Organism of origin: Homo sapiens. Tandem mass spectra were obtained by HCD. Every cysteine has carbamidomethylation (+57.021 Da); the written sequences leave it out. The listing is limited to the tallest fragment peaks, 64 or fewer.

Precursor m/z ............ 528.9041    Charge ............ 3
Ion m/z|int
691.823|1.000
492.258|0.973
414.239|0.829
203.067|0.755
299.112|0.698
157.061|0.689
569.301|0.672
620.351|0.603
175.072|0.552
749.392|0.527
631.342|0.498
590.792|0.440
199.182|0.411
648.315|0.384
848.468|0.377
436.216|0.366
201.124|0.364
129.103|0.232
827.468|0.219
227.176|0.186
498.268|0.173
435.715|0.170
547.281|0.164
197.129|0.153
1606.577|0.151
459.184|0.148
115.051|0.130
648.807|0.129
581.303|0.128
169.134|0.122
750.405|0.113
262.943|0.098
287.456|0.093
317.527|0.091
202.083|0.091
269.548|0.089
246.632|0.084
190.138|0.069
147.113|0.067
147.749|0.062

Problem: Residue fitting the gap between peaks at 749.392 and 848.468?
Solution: Between the peaks lies a gap of 99.076, matching valine (V), for which the residue mass is 99.068.

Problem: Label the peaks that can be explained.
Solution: y4 = 492.258, y4++ = 246.632, y5 +K = 620.351, y6 +E = 749.392, y7 +V = 848.468, y9++ +NM = 547.281, y10++ +S = 590.792, y11++ +D = 648.315, y12++ +S = 691.823, b2 +SD = 203.067, a2 = 175.072, SN internal = 202.083

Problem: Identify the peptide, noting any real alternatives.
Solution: SDSDSNMVEKPYGR
ID confidence: 0.99

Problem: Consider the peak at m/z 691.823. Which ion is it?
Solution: mz=691.823; ion=y12++; description=the last 12 residues (SDSNMVEKPYGR), charge 2+